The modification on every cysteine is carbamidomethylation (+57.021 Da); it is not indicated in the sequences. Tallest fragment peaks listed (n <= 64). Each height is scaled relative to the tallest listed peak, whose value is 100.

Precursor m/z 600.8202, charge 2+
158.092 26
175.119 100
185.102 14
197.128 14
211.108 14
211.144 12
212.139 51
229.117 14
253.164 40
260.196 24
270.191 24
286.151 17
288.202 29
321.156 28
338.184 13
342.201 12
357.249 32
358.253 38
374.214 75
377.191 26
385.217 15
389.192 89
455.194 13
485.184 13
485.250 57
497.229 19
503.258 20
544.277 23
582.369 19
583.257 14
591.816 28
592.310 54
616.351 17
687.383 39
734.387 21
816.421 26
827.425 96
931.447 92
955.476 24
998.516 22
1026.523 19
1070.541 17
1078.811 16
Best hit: IRDEAIEAGAR, 99%
Formula: C49H85N17O18
Calculated mass: 1199.6258 Da
Mass error: -0.0 ppm
Bond coverage: 8 of 10
Source protein: Oxaloacetate decarboxylase alpha chain (oadA, O67544)
Taxon: Aquifex aeolicus
Residues the ladder does not order: A5-I6, A8-G9
Peak assignments: 175.119 is y(1), 827.425 is b(7), 931.447 is y(9), 374.214 is y(4), 485.250 is y(5)-H2O, 592.310 is precursor-NH3^2, 253.164 is b(2)-NH3, 687.383 is y(7), 591.816 is precursor-H2O^2, 816.421 is y(8), 158.092 is y(1)-NH3, 270.191 is b(2), 955.476 is b(9), 544.277 is y(10)^2, 503.258 is y(5), 497.229 is b(4)-NH3, 1026.523 is b(10), 286.151 is y(3)-NH3, 385.217 is b(3)

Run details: Sample organism: Aquifex aeolicus. Experimental condition: strain: VF5; material: cells; medium: SME mineral medium with thiosulfate under H2/CO2; time: late exponential phase; extract: total protein extract (5% SDS), S-Trap digestion. The sample was digested using trypsin. Setup: Q Exactive, HCD.